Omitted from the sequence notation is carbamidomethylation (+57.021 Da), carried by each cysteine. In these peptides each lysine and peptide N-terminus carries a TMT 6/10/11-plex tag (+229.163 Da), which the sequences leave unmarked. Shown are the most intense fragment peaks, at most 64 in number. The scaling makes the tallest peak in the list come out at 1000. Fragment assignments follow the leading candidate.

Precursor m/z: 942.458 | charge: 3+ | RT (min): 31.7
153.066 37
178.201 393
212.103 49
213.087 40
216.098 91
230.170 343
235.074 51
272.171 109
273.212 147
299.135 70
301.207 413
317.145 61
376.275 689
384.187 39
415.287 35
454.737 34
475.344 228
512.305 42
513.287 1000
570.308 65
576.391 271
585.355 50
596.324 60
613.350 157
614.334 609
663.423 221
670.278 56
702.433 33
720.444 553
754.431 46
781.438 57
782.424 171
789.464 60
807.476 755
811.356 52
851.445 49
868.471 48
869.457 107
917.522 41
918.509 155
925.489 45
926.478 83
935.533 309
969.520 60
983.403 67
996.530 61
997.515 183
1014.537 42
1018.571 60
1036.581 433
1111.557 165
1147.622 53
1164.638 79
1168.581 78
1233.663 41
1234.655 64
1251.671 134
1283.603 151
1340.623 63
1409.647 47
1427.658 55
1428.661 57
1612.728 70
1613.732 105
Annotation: y(1) 376.275, y(2) 475.344, y(3) 576.391, y(4) 663.423, y(5) 720.444, y(6) 807.476, y(7) 935.533, y(8) 1036.581, y(9) 1164.638, y(10) 1251.671, b(1) 301.207, b(3) 513.287, b(4) 614.334, b(6) 782.424, b(7) 869.457, b(8) 926.478, b(9) 997.515, b(10) 1111.557, b(11) 1168.581, b(12) 1283.603, b(13) 1340.623, b(14) 1427.658, y(5)-18 702.433, y(6)-18 789.464, y(7)-18 917.522, y(7)-17 918.509, y(8)-18 1018.571, y(9)-17 1147.622, y(10)-18 1233.663, y(10)-17 1234.655, b(4)-18 596.324, b(7)-18 851.445, b(14)-18 1409.647, a(1) 273.212, a(6) 754.431, a(9) 969.520, int. PN(deam) 213.087, int. SQ 216.098, int. SM(ox) 235.074, int. SQT-18 299.135, int. SQT 317.145, int. PASGA 384.187, cleaved tag 230.170, b(14) iso1 1428.661
Sequences that fit:
* APN(deam)TPASGANGDGSM(ox)SQTQSGSTVK: 0.95
Mods: deamidation on N3 and oxidation on M15
Explained intensity: 84%
Backbone bonds with an ion: 22 of 24
From protein: Protease 1 (P15636)
Protein positions: 287-311
Taxon: Achromobacter lyticus
Precursor neutral mass: 2824.352 Da
Order taken from the database: P2-N3, P5-A6

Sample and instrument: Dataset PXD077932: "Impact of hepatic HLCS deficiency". The biological material was derived from Mus musculus. The sample: run type: fraction series; material: liver; genotype: Hlcs floxed; time: 24 h fasted; tmt mix: eGFP-injected control and iCre-injected Hlcs liver knockout; fraction: 19. For digestion, trypsin was used. Recorded with HCD fragmentation (instrument: Orbitrap Fusion Lumos).